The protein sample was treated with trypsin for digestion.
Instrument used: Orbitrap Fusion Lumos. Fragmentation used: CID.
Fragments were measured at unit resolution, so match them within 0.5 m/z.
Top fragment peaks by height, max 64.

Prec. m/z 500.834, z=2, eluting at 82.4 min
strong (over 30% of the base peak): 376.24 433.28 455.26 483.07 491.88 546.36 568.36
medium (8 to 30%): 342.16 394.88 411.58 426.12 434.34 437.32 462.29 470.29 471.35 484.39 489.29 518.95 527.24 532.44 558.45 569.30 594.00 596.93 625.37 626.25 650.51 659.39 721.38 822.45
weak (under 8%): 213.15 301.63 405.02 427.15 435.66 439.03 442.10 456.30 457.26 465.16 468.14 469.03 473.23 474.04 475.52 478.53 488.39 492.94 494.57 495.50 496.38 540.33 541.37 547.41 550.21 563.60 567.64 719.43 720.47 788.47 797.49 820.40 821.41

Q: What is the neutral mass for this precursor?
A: 999.653 Da, obtained as 2 × (m/z − 1.00728).

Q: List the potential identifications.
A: VLEILGK[TMT6plex]
Confidence: fairly confident, 95%
Could also be: none in contention

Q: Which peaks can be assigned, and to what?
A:
m/z 213.15: b(2)
m/z 342.16: b(3)
m/z 376.24: y(1)
m/z 394.88: y(5)^2
m/z 433.28: y(2)
m/z 434.34: y(2) isotope
m/z 437.32: b(4)-H2O
m/z 455.26: b(4)
m/z 456.30: b(4) isotope
m/z 491.88: parent-H2O^2
m/z 540.33: a(5)
m/z 546.36: y(3)
m/z 547.41: y(3) isotope
m/z 568.36: b(5)
m/z 569.30: b(5) isotope
m/z 625.37: b(6)
m/z 659.39: y(4)
m/z 788.47: y(5)

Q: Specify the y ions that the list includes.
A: y1, y2, y3, y4 and y5.

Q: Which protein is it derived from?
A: Nicotinamide phosphoribosyltransferase (NAMPT, P43490), residues 324 to 330.

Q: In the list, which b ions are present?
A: b2, b3, b4, b5 and b6.